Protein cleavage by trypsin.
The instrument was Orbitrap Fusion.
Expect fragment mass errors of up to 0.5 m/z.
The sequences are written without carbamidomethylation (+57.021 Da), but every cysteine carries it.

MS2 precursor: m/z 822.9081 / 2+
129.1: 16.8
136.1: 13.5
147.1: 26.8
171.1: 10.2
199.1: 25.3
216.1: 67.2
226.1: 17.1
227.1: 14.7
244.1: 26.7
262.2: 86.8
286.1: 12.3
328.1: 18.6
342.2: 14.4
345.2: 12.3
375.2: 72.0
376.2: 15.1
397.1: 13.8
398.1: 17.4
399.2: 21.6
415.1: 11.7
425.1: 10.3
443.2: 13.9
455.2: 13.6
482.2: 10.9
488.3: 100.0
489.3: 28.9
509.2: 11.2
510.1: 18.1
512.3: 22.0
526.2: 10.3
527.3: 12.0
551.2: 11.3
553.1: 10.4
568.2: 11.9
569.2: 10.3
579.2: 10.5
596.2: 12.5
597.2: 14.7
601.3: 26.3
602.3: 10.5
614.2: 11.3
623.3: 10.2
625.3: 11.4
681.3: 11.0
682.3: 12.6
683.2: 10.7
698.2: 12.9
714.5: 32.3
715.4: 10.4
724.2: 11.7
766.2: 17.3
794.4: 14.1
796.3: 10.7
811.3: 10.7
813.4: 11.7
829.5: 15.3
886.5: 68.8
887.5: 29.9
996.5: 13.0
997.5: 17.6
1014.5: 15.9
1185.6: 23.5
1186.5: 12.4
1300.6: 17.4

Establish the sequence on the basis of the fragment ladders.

Precursor record: m/z 822.9081 | charge 2+ | neutral mass 1643.802 Da.

Reading the y ions from the C-terminus, with water plus a proton (19.018) as the start:
y1 147.1: +128.1 = K/Q
y2 262.2: +115.1 = D
y3 375.2: +113.0 = L/I
y4 488.3: +113.1 = L/I
y5 601.3: +113.0 = L/I
y6 714.5: +113.2 = L/I
y7 829.5: +115.0 = D
y8 886.5: +57.0 = G
y9 1014.5: +128.0 = K/Q
y11 1185.6: +171.1 = a gap consistent with G + N
y12 1300.6: +115.0 = D
End of the y ladder to MH+: 344.2 = an open gap

Beginning at a proton (1.007), read the b ions from the N-terminus:
b2 216.1: +215.1 = a gap consistent with K/Q + S, or N + T
b3 345.2: +129.1 = E

What the steps support is <215.1>ED<171.1>(K/Q)GDLLLLD(K/Q); they leave the rest open. L is written for L/I.

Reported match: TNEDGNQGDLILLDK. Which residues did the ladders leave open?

TN weighs 215.091, for the gap of 215.1.
GN weighs 171.064, for the gap of 171.1.
Its calculated mass is 1643.800 Da, and the precursor gives 1643.802.

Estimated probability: 99%
Fragment ions:
129.1 → y1-H2O
147.1 → y1
199.1 → b2-NH3
216.1 → b2
244.1 → y2-H2O
262.2 → y2
328.1 → b3-NH3
345.2 → b3
375.2 → y3
376.2 → y3 isotope
443.2 → b4-NH3
488.3 → y4
489.3 → y4 isotope
601.3 → y5
602.3 → y5 isotope
614.2 → b6-NH3
714.5 → y6
829.5 → y7
886.5 → y8
887.5 → y8 isotope
1014.5 → y9
1185.6 → y11
1186.5 → y11 isotope
1300.6 → y12